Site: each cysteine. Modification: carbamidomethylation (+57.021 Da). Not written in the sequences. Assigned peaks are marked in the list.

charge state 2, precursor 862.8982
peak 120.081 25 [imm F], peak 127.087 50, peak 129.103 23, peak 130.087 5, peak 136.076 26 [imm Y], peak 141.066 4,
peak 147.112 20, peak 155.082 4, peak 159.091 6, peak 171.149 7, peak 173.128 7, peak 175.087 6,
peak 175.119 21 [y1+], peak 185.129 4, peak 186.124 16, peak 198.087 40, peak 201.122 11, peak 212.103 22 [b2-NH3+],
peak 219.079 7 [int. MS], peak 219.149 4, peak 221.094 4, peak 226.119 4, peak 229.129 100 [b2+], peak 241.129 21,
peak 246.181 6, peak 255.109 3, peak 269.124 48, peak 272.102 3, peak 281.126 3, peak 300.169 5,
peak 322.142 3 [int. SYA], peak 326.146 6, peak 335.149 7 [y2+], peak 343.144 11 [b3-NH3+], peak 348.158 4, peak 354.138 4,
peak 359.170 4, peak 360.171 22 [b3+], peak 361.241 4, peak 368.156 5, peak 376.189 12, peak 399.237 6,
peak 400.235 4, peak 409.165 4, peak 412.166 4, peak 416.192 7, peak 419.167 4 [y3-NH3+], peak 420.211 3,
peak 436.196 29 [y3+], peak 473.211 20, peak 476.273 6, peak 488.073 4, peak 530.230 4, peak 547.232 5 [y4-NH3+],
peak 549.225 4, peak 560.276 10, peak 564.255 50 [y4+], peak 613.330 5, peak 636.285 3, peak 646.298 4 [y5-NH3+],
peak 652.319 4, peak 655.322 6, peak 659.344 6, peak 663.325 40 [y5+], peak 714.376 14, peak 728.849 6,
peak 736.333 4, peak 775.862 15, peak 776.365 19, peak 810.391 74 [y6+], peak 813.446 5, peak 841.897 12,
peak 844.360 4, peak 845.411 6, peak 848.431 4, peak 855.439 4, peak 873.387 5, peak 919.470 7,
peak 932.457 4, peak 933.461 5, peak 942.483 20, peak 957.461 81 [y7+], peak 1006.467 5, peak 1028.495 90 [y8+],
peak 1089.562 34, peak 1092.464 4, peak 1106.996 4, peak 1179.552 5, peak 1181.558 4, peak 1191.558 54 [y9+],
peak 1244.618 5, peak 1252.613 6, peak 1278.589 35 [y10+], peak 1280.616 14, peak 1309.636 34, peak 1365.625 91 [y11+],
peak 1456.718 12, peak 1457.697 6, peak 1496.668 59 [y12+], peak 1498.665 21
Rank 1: (carb)-GKMSSYAFFVQTCR, 99%
Molecular formula: C75H113N21O22S2
Explained intensity: 54%
Bond coverage: 12 of 13
Observed mass: 1723.782 Da

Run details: Derived from Homo sapiens. The sample: strain: LoVo. The protease here was trypsin. MS2 fragmentation method: HCD.